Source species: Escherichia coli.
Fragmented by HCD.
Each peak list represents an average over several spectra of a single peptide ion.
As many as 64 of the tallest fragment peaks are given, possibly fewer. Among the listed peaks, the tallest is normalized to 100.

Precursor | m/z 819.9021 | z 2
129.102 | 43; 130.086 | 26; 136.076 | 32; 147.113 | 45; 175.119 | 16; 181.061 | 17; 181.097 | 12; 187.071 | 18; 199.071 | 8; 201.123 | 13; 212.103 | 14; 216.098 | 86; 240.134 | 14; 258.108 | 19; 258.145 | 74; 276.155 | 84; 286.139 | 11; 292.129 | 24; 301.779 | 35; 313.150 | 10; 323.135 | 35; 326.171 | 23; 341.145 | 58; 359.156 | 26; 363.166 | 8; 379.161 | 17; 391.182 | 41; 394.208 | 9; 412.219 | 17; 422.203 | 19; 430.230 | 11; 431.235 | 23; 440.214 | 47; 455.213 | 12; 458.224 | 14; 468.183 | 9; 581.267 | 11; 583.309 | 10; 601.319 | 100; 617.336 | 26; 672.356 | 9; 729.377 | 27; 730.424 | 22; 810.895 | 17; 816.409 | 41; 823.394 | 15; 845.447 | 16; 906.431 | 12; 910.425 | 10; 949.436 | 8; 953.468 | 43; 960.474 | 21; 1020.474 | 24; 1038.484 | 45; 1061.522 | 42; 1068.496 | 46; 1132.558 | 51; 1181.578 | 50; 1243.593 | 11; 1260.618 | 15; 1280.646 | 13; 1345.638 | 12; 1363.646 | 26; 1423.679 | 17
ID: EGATVLDHSGAPLDEK
Match probability: 0.99
Alternatives: nothing close
Mods: none
Calculated monoisotopic mass: 1637.7897 Da
Intensity explained: 67%
Protein match: Isoaspartyl peptidase (iaaA, P37595)
Species: Escherichia coli
Order taken from the database: E1-G2, P12-L13
Peak annotations:
- 129.102: y1-H2O
- 130.086: y1-NH3
- 147.113: y1
- 187.071: b2
- 201.123: TV internal
- 216.098: SGA internal
- 258.108: b3
- 258.145: y2-H2O
- 276.155: y2
- 313.150: SGAP internal
- 326.171: PLD internal
- 341.145: b4-H2O
- 359.156: b4
- 391.182: y3
- 430.230: a5
- 440.214: b5-H2O
- 455.213: PLDE internal
- 458.224: b5
- 583.309: y5-H2O
- 601.319: y5
- 672.356: y6
- 729.377: y7
- 810.895: precursor-H2O^2+
- 816.409: y8
- 823.394: b8
- 910.425: b9
- 949.436: b10-H2O
- 953.468: y9
- 1020.474: b11-H2O
- 1038.484: b11
- 1068.496: y10
- 1181.578: y11
- 1280.646: y12
- 1345.638: b14-H2O
- 1363.646: b14